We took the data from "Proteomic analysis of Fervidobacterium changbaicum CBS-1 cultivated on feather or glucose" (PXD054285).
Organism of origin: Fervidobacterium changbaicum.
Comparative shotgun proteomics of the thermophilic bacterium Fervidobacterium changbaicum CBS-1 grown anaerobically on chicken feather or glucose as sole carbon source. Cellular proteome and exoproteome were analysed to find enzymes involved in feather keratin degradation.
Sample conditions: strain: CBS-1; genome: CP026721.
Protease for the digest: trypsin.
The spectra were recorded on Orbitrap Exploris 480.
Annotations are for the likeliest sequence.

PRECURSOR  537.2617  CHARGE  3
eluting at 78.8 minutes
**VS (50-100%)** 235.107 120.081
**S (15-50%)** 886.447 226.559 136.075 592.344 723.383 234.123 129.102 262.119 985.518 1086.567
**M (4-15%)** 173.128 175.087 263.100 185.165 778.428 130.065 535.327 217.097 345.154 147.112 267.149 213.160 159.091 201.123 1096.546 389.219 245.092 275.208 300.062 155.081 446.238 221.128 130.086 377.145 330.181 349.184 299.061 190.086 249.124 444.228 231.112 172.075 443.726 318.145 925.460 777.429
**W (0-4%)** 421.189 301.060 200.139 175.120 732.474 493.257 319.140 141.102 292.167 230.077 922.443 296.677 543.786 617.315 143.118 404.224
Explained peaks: 147.11 y1 +K, 275.21 y2 +K, 535.33 y4 +PY, 592.34 y5 +G, 296.68 y5++, 723.38 y6 +M, 886.45 y7 +Y, 443.73 y7++, 985.52 y8 +V, 493.26 y8++, 1086.57 y9 +T, 543.79 y9++, 617.32 y10++ +F, 263.10 b2 +DF, 377.15 b3 +N, 129.10 y1-H2O, 130.09 y1-NH3, 245.09 b2-H2O, 235.11 a2, 155.08 int(GP), 173.13 int(TV-CO), 201.12 int(TV), 221.13 int(FT-CO), 231.11 int(FT-H2O), 234.12 int(FN-CO), 249.12 int(FT), 262.12 int(FN), 292.17 int(YK), 318.15 int(GPY), 389.22 int(PYK), 446.24 int(GPYK), 120.08 immonium F, 136.08 immonium Y, 444.23 y7++ M+1
Candidate peptides:
1. DFNFTVYMGPYKK - confident, 99%
Modified residues: none
Molecular formula: C77H108N16O20S
Error: -0.9 ppm
Bond coverage: 10 of 12
Observed mass: 1608.763 Da